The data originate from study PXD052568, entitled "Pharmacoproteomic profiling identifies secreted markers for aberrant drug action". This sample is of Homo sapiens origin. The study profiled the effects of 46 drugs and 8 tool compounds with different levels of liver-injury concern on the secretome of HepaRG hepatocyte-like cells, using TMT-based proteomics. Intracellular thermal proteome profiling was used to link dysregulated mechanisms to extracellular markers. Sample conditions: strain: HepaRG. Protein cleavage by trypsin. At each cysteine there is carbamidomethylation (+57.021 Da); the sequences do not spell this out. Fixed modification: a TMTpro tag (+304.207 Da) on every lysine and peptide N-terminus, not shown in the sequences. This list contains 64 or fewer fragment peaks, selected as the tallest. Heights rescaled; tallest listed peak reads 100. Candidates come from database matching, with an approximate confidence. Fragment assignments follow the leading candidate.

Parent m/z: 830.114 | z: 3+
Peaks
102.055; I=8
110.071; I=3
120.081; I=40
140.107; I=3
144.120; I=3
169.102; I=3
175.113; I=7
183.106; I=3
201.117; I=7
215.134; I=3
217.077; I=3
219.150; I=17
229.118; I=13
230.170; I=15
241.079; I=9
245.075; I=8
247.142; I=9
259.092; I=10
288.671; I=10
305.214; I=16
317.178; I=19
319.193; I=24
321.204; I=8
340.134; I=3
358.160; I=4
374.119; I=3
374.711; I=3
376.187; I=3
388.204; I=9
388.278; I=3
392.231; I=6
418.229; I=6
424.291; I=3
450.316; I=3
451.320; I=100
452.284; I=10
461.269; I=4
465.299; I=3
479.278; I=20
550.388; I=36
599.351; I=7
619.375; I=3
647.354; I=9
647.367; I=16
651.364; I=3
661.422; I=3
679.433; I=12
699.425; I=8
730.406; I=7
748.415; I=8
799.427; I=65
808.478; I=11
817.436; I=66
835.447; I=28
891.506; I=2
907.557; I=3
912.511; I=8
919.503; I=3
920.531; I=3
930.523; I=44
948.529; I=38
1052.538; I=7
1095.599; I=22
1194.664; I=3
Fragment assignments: 451.320 y1, 550.388 y2, 679.433 y3, 808.478 y4, 1052.538 y6, 479.278 b2, 647.367 b4, 748.415 b5, 835.447 b6, 948.529 b7, 1095.599 b8, 1194.664 b9, 661.422 y3-H2O, 919.503 y5-H2O, 461.269 b2-H2O, 730.406 b5-H2O, 817.436 b6-H2O, 930.523 b7-H2O, 619.375 a4, 920.531 a7, 219.150 internal FV-CO, 229.118 internal VE, 241.079 internal EE-H2O, 245.075 internal DE, 247.142 internal FV, 259.092 internal EE, 358.160 internal ELD, 374.119 internal DEE, 376.187 internal FVE, 102.055 E immonium, 120.081 F immonium, 305.214 intact tag
Shortlist:
  SSPATSLFVELDEEEVK, probability 99%
Mods: only the fixed ones | Chemical formula: C98[13C]14H180N20[15N]4O38